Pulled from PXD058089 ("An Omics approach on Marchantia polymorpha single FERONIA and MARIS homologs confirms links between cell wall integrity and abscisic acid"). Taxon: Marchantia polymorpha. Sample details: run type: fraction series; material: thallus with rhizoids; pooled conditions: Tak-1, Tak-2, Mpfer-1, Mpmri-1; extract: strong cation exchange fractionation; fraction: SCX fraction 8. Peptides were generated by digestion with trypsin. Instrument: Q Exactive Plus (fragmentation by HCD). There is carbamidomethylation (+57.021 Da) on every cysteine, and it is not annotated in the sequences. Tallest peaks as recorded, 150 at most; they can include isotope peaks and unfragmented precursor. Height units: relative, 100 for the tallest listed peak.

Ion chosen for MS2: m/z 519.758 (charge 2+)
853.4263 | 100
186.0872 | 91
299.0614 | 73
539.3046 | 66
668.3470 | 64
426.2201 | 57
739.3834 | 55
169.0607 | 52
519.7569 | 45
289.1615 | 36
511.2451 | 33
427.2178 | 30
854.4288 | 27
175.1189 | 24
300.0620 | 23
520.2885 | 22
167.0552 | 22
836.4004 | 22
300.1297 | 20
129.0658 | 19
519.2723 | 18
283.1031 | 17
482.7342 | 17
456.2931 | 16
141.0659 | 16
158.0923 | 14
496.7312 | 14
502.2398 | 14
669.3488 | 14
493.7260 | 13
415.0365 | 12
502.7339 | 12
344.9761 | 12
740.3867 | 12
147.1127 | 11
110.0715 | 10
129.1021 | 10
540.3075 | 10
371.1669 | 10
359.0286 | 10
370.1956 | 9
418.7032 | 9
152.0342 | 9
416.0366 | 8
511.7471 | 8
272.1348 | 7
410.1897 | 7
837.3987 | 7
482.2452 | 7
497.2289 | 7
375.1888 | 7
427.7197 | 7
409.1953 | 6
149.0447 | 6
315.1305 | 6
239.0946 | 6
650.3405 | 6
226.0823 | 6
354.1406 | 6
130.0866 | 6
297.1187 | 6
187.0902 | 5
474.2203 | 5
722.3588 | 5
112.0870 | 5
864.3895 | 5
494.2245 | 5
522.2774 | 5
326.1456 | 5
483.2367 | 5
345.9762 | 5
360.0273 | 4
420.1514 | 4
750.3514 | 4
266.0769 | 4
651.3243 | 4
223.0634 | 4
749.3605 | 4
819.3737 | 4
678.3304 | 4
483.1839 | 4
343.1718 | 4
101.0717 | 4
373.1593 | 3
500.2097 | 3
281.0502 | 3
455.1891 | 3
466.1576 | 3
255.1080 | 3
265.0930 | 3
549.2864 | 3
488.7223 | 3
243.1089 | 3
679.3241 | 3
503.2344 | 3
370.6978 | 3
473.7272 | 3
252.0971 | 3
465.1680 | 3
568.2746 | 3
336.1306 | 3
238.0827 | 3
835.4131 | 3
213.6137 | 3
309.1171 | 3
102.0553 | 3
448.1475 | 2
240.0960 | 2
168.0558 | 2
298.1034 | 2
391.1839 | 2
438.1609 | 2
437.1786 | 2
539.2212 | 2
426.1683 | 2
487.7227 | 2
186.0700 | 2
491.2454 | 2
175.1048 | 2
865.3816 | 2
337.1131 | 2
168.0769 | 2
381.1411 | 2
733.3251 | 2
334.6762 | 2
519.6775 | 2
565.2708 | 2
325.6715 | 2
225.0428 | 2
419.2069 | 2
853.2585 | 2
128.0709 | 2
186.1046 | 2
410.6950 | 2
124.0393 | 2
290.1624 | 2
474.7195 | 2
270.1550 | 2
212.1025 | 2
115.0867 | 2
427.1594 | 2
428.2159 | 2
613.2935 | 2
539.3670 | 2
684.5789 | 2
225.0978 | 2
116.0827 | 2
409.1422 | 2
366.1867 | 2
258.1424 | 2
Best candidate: GQNAELHNR [99%]
PTMs: none
Molecular formula: C41H67N17O15
Intensity explained: 64%
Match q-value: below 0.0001
Precursor neutral mass: 1037.501 Da
Order not shown by the fragments: none
Assignments: 101.0717 = imm Q, 102.0553 = imm E, 110.0715 = imm H, 112.0870 = imm R-17, 158.0923 = a2, 168.0769 = b2-18, 169.0607 = b2-17, 175.1189 = y1, 186.0872 = b2, 187.0902 = b2 iso1, 243.1089 = int(QN), 270.1550 = y4(2+), 272.1348 = a3, 283.1031 = b3-17, 289.1615 = y2, 290.1624 = y2 iso1, 297.1187 = int(NAE-18), 300.1297 = b3, 315.1305 = int(NAE), 325.6715 = y5-18(2+), 334.6762 = y5(2+), 343.1718 = a4, 354.1406 = b4-17, 370.1956 = y6(2+), 370.6978 = y6(2+) iso1, 371.1669 = b4, 409.1953 = y3-17, 418.7032 = y7-17(2+), 419.2069 = y7-17(2+) iso1, 426.2201 = y3, 427.2178 = y7(2+), 427.7197 = y7(2+) iso1, 428.2159 = int(NAEL), 482.2452 = y8-18(2+), 482.7342 = y8-17(2+), 483.1839 = b5-17, 483.2367 = y8-17(2+) iso1, 491.2454 = y8(2+), 500.2097 = b5, 511.2451 = precursor-17(2+), 511.7471 = precursor-17(2+) iso1, 519.7569 = precursor(2+), 522.2774 = y4-17, 539.3046 = y4, 540.3075 = y4 iso1, 613.2935 = b6, 650.3405 = y5-18, 651.3243 = y5-17, 668.3470 = y5, 669.3488 = y5 iso1, 722.3588 = y6-17, 733.3251 = b7-17, 739.3834 = y6, 740.3867 = y6 iso1, 750.3514 = b7, 835.4131 = y7-18, 836.4004 = y7-17, 837.3987 = y7-17 iso1, 853.4263 = y7, 854.4288 = y7 iso1, 864.3895 = b8